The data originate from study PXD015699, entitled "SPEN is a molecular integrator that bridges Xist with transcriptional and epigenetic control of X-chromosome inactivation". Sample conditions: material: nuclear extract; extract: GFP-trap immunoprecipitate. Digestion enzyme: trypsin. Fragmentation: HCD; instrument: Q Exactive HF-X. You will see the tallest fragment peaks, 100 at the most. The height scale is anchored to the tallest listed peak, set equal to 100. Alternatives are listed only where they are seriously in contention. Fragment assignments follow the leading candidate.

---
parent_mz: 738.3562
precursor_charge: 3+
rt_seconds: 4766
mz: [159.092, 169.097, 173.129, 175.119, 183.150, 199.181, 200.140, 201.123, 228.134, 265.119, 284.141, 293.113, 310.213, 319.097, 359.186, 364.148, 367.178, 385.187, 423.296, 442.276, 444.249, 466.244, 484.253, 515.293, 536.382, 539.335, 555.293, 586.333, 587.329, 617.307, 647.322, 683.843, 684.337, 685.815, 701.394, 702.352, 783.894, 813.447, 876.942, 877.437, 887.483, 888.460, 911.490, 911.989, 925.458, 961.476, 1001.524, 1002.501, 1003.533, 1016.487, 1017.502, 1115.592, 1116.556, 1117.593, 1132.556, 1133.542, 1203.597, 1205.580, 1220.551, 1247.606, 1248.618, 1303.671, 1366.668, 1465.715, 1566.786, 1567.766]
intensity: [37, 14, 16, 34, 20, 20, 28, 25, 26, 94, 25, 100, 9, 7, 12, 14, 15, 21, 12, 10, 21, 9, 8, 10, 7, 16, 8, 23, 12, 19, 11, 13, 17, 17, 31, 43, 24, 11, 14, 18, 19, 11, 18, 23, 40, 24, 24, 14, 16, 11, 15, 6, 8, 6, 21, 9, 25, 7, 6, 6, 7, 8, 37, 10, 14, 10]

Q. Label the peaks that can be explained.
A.
y(3)	359.186
y(4)	515.293
y(6)	701.394
y(7)	887.483
y(8)	1001.524
y(9)	1132.556
y(10)	1203.597
y(11)	1366.668
y(11)++	683.843
y(12)	1465.715
y(13)	1566.786
y(13)++	783.894
y(14)++	876.942
y(15)++	925.458
y(15)+++	617.307
b(2)	293.113
b(3)	364.148
y(17)-H2O++	1016.487
a(2)	265.119
AP internal	169.097
TV-CO internal	173.129
TV internal	201.123
PW internal	284.141
PWT-H2O internal	367.178
PWT internal	385.187
PWTV internal	484.253
PWTVY internal	647.322
Imm-W	159.092
y(14)++ isotope	877.437

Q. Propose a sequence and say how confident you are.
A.
1. YEAPWTVYAMNWSVRPDK (prob. 0.99)